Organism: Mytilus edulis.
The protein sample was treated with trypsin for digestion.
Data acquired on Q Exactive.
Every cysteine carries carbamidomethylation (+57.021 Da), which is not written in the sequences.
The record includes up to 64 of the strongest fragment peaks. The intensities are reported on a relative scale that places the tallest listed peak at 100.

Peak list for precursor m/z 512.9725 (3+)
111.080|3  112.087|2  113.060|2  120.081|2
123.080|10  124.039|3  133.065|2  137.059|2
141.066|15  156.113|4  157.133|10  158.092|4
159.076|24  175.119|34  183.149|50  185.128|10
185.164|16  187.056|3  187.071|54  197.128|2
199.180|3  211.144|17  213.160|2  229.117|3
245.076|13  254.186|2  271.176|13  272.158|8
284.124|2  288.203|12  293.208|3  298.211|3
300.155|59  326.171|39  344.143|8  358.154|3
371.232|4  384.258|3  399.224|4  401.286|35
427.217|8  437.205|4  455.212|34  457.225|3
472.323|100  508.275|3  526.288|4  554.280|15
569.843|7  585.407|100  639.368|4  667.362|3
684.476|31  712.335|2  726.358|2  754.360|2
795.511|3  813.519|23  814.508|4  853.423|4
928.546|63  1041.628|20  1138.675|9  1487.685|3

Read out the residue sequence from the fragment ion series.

Precursor (3+) at m/z 512.9725: neutral mass 1535.896 Da.

Series: y; read from: C-terminus; start: water plus a proton (19.018):
y1 175.119: +156.101 = R
y2 288.203: +113.084 = L/I
y3 401.286: +113.083 = L/I
y4 472.323: +71.037 = A
y5 585.407: +113.084 = L/I
y6 684.476: +99.069 = V
y7 813.519: +129.043 = E
y8 928.546: +115.027 = D
y9 1041.628: +113.082 = L/I
y10 1138.675: +97.047 = P
From the last y ion to the whole peptide (MH+): 398.23 = a gap, not read here

b series from the N-terminal end, starting value H+ (1.007):
b ion 187.071: +186.064 = possibly W, or A + D, or E + G
b ion 300.155: +113.084 = L/I
b ion 399.224: +99.069 = V
b ion 853.423: +454.199 = a gap, not read here

Reading, N- to C-terminus: [186.064 Da]LVPLDEVLALLR (unresolved stretches are given as masses). L stands for leucine or isoleucine, which have the same mass.

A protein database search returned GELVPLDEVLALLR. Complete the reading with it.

Gap 186.064 -> GE (186.064)
The peptide's calculated mass is 1535.892 Da.

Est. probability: 0.99
Annotation: 472.323 y4, 585.407 y5, 928.546 y8, 300.155 b3, 187.071 b2, 183.149 PL-CO internal, 326.171 PLD internal, 401.286 y3, 175.119 y1, 455.212 PLDE internal, 684.476 y6, 159.076 a2, 813.519 y7, 1041.628 y9, 211.144 PL internal, 185.164 LV-CO internal, 554.280 PLDEV internal, 271.176 y2-NH3, 245.076 DE internal, 288.203 y2, 185.128 LA internal, 157.133 LA-CO internal, 1138.675 y10, 272.158 a3, 344.143 DEV internal, 569.843 y10^2, 853.423 b8, 158.092 y1-NH3, 399.224 b4, 298.211 LAL internal, 229.117 LD internal, 457.225 LDEV internal, 795.511 y7-H2O, 384.258 y3-NH3, 667.362 PLDEVL internal, 293.208 y5^2, 213.160 LV internal, 197.128 VP internal, 112.087 imm R-NH3